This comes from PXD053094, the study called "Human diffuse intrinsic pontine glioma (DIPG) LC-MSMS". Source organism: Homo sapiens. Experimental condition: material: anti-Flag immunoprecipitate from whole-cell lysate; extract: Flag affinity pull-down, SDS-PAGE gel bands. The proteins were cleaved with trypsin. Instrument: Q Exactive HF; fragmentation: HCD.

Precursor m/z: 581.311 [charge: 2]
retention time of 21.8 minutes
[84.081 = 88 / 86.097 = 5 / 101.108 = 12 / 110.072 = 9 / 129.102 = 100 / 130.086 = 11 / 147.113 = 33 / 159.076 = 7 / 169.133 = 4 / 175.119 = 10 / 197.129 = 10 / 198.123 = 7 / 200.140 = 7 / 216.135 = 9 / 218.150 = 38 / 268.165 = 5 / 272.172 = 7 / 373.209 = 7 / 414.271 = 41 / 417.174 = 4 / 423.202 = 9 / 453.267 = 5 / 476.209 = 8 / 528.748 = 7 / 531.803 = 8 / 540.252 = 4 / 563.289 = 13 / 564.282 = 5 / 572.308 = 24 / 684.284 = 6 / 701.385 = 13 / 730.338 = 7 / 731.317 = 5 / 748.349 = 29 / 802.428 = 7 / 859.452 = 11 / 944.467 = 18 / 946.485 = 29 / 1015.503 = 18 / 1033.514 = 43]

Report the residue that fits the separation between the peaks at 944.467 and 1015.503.
The peaks are 71.036 apart, matching alanine (A) with residue mass 71.037.

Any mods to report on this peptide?
No, none to report.

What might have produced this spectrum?
KSSGTGTEPVAK
Assignment confidence: high, 99%

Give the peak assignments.
147.113 (y1), 218.150 (y2), 414.271 (y4), 701.385 (y7), 802.428 (y8), 859.452 (y9), 946.485 (y10), 1033.514 (y11), 216.135 (b2), 748.349 (b8), 423.202 (b9(2+)), 944.467 (b10), 1015.503 (b11), 129.102 (y1-H2O), 130.086 (y1-NH3), 200.140 (y2-H2O), 198.123 (b2-H2O), 730.338 (b8-H2O), 731.317 (b8-NH3), 101.108 (a1), 572.308 (prec-H2O(2+)), 159.076 (int(GT)), 169.133 (int(PV-CO)), 197.129 (int(PV)), 268.165 (int(PVA)), 84.081 (imm. K-NH3)

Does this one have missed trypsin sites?
The peptide has 1, after K1.

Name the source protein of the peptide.
Aftiphilin (AFTPH, Q6ULP2), residues 516 to 527.

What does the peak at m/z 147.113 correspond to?
The m/z 147.113 peak is y1, meaning the last residue (K), charge 1+.